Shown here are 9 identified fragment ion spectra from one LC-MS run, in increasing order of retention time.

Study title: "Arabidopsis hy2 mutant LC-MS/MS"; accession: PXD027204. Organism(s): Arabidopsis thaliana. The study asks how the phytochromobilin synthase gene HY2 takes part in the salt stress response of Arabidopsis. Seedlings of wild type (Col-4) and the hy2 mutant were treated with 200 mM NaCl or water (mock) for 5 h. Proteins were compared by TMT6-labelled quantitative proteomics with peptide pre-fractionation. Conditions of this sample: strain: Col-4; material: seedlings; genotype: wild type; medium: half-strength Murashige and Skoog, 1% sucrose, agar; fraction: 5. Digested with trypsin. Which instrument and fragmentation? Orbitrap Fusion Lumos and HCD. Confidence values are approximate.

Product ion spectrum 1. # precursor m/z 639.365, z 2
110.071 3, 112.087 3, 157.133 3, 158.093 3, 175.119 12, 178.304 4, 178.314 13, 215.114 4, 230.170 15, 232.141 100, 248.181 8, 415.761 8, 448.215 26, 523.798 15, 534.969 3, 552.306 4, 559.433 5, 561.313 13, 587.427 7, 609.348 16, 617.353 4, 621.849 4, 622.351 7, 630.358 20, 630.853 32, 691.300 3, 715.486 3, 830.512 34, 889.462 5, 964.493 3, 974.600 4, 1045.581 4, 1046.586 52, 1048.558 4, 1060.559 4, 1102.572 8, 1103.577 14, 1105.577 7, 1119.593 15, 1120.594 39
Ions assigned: [(175.119, "y1 +R"), (232.141, "y2 +G"), (448.215, "y4 +TD"), (691.300, "y6 +QD"), (587.427, "b1 +(+229.16)-K(+229.16)"), (715.486, "b2 +Q"), (830.512, "b3 +D"), (1046.586, "b5 +TD"), (523.798, "b5++"), (552.306, "b6++ +G"), (158.093, "y1-NH3"), (215.114, "y2-NH3"), (559.433, "a1"), (630.358, "parent-H2O++"), (630.853, "parent-NH3++"), (112.087, "imm(R-NH3)"), (230.170, "cleaved tag")]
Best match: (+229.16)-K(+229.16)QDTDGR (confident, 98%)
Explained intensity: 64%
Backbone bonds with an ion: 5 of 6

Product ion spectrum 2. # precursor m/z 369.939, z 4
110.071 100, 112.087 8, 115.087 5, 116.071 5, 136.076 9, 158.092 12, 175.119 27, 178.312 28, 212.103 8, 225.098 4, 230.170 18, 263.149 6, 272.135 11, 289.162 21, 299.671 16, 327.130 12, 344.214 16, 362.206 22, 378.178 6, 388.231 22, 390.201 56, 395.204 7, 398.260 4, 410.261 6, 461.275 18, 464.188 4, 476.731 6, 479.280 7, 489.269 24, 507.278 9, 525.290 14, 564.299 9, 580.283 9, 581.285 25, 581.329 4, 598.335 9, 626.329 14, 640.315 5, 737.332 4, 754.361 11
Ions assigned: [(175.119, "y1 +R"), (289.162, "y2 +N"), (388.231, "y3 +V"), (525.290, "y4 +H"), (263.149, "y4++"), (640.315, "y5 +D"), (754.361, "y6 +N"), (390.201, "b1 +(+229.16)-C(+57.02)"), (489.269, "b2 +V"), (626.329, "b3 +H"), (476.731, "b6++ +PND"), (158.092, "y1-NH3"), (272.135, "y2-NH3"), (507.278, "y4-H2O"), (737.332, "y6-NH3"), (362.206, "a1"), (461.275, "a2"), (598.335, "a3"), (212.103, "internal PN"), (327.130, "internal PND"), (464.188, "internal HPND"), (110.071, "imm(H)"), (112.087, "imm(R-NH3)"), (230.170, "cleaved tag")]
Best match: (+229.16)-C(+57.02)VHPNDHVNR (confident, 99%)
Explained intensity: 73%
Backbone bonds with an ion: 9 of 9

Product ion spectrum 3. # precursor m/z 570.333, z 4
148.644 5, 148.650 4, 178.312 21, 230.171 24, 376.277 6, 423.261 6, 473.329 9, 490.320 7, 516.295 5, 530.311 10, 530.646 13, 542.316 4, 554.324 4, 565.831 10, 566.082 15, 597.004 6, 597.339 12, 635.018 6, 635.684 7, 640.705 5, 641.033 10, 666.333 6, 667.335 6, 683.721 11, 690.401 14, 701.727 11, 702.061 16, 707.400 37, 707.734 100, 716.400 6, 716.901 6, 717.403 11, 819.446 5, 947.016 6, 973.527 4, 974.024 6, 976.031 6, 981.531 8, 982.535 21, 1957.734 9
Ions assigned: [(376.277, "y1 +K(+229.16)"), (490.320, "y2 +N"), (690.401, "y4 +AE"), (819.446, "y5 +E"), (717.403, "y9++"), (640.705, "y11+++ +K(+229.16)E"), (423.261, "b3++ +(+229.16)-EK(+229.16)E"), (516.295, "b5++ +GE"), (530.311, "b8+++ +K(+229.16)AE"), (597.004, "b10+++ +AE"), (635.018, "b11+++ +N"), (565.831, "parent-H2O++++"), (566.082, "parent-NH3++++"), (230.171, "cleaved tag"), (530.646, "b8+++ M+1"), (597.339, "b10+++ M+1")]
Best match: (+229.16)-EK(+229.16)EGEK(+229.16)AEAENK(+229.16) (confident, 99%)
Explained intensity: 32%
Backbone bonds with an ion: 7 of 11

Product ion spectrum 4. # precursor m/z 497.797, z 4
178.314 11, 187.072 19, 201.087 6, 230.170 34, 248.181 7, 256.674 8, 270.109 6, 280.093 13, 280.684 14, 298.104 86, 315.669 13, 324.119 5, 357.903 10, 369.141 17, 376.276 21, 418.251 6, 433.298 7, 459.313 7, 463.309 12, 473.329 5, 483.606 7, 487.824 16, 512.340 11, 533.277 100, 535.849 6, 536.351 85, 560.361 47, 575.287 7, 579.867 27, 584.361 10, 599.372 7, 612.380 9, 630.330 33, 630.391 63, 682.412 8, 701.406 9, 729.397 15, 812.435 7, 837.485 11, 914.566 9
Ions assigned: [(376.276, "y1 +K(+229.16)"), (463.309, "y2 +S"), (560.361, "y3 +P"), (280.684, "y3++"), (459.313, "y4++ +K(+229.16)"), (487.824, "y5++ +G"), (536.351, "y6++ +P"), (357.903, "y6+++"), (579.867, "y7++ +S"), (630.391, "y8++ +T"), (418.251, "b2 +(+229.16)-TS"), (533.277, "b3 +D"), (630.330, "b4 +P"), (729.397, "b5 +V"), (812.435, "b6-H2O"), (701.406, "a5"), (512.340, "internal PGK(+229.16)"), (599.372, "internal SPGK(+229.16)"), (230.170, "cleaved tag")]
Best match: (+229.16)-TSDPVTSPGK(+229.16)PSK(+229.16) (confident, 99%)
Explained intensity: 66%
Backbone bonds with an ion: 11 of 12

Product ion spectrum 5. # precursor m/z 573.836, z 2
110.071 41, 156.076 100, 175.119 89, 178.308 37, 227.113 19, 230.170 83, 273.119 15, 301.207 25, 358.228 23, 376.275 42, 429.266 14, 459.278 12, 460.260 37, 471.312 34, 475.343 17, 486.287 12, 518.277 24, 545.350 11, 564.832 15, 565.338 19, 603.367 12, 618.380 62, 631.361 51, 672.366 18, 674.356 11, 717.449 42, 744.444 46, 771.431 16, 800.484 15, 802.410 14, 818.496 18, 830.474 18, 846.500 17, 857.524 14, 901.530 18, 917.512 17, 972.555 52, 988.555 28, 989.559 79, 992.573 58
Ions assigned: [(175.119, "y1 +R"), (830.474, "y7"), (518.277, "b3 +(+229.16)-SSN"), (631.361, "b4 +I"), (744.444, "b5 +L"), (857.524, "b6 +L"), (972.555, "b7 +D"), (273.119, "y2-NH3"), (603.367, "a4"), (564.832, "parent-H2O++"), (230.170, "cleaved tag"), (565.338, "parent-H2O++ M+1")]
Best match: (+229.16)-SSNILLDR (fairly confident, 95%)
Explained intensity: 34%
Backbone bonds with an ion: 6 of 7

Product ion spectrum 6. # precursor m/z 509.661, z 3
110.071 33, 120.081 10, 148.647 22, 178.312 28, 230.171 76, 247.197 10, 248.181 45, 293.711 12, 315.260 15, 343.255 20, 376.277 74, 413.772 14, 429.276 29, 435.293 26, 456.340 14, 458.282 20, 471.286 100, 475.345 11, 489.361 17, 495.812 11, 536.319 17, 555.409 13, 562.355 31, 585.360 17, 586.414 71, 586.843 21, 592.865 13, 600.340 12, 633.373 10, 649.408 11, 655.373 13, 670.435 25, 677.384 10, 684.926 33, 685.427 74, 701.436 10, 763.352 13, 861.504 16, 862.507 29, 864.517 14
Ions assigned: [(376.277, "y1 +K(+229.16)"), (489.361, "y2 +I"), (586.414, "y3 +P"), (293.711, "y3++"), (701.436, "y4 +D"), (429.276, "y5++ +R"), (536.319, "y7++ +VD"), (592.865, "y8++ +L"), (343.255, "b1 +(+229.16)-I"), (456.340, "b2 +L"), (555.409, "b3 +V"), (670.435, "b4 +D"), (413.772, "b5++ +R"), (471.286, "b6++ +D"), (315.260, "a1"), (230.171, "cleaved tag")]
Best match: (+229.16)-ILVDRDPIK(+229.16) (confident, 99%)
Explained intensity: 50%
Backbone bonds with an ion: 8 of 8

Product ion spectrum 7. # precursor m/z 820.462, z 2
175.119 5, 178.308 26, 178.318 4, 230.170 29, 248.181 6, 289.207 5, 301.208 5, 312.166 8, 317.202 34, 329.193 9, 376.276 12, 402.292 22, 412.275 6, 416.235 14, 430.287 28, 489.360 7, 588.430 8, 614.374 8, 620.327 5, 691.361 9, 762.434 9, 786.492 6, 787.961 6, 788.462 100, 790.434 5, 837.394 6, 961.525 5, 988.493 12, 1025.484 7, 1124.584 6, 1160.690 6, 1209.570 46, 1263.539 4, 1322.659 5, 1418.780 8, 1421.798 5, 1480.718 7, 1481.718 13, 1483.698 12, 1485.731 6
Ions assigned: [(376.276, "y1 +K(+229.16)"), (489.360, "y2 +L"), (588.430, "y3 +V"), (301.208, "b1 +(+229.16)-A"), (416.235, "b2 +D"), (620.327, "b4 +FG"), (691.361, "b5 +A"), (790.434, "b6 +V"), (786.492, "y5-CH4SO"), (1160.690, "y9-CH4SO"), (988.493, "b8-CH4SO"), (762.434, "a6"), (788.462, "parent-CH4SO++"), (230.170, "cleaved tag")]
Best match: (+229.16)-ADFGAVM(+15.99)DVLK(+229.16) (fairly confident, 90%)
Explained intensity: 43%
Backbone bonds with an ion: 8 of 10

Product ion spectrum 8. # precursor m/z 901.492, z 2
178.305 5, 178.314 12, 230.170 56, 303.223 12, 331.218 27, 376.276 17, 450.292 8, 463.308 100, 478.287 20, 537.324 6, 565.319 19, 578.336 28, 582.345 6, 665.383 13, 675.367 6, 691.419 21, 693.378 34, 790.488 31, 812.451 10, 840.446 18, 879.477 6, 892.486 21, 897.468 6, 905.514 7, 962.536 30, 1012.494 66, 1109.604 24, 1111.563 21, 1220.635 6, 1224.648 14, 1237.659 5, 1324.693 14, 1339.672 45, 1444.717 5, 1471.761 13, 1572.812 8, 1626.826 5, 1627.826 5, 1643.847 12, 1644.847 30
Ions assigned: [(376.276, "y1 +K(+229.16)"), (463.308, "y2 +S"), (578.336, "y3 +D"), (691.419, "y4 +I"), (790.488, "y5 +V"), (905.514, "y6 +D"), (962.536, "y7 +G"), (1109.604, "y8 +F"), (1237.659, "y9 +Q"), (1324.693, "y10 +S"), (1471.761, "y11 +F"), (331.218, "b1 +(+229.16)-T"), (478.287, "b2 +F"), (565.319, "b3 +S"), (693.378, "b4 +Q"), (840.446, "b5 +F"), (897.468, "b6 +G"), (1012.494, "b7 +D"), (1111.563, "b8 +V"), (1224.648, "b9 +I"), (1339.672, "b10 +D"), (1220.635, "y9-NH3"), (675.367, "b4-H2O"), (303.223, "a1"), (450.292, "a2"), (537.324, "a3"), (665.383, "a4"), (812.451, "a5"), (892.486, "parent-H2O++"), (230.170, "cleaved tag")]
Best match: (+229.16)-TFSQFGDVIDSK(+229.16) (confident, 99%)
Explained intensity: 88%
Backbone bonds with an ion: 11 of 11

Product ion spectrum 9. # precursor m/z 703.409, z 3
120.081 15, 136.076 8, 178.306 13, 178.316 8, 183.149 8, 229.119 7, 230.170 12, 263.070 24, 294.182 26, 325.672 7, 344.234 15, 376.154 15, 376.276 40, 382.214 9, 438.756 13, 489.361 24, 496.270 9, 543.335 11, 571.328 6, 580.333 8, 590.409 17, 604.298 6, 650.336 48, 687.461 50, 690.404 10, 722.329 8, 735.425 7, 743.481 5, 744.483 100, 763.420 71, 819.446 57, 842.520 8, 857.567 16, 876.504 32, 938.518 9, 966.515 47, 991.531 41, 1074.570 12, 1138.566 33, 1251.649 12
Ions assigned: [(376.276, "y1 +K(+229.16)"), (489.361, "y2 +L"), (590.409, "y3 +T"), (687.461, "y4 +P"), (344.234, "y4++"), (744.483, "y5 +G"), (857.567, "y6 +I"), (650.336, "b3 +(+229.16)-EYQ"), (763.420, "b4 +I"), (876.504, "b5 +I"), (991.531, "b6 +D"), (1138.566, "b7 +M(+15.99)"), (1251.649, "b8 +L"), (1074.570, "b7-CH4SO"), (735.425, "a4"), (229.119, "internal ID"), (263.070, "internal DM(+15.99)"), (376.154, "internal IDM(+15.99)"), (136.076, "imm(Y)"), (230.170, "cleaved tag")]
Best match: (+229.16)-EYQIIDM(+15.99)LIGPTLK(+229.16) (confident, 99%)
Explained intensity: 67%
Backbone bonds with an ion: 11 of 13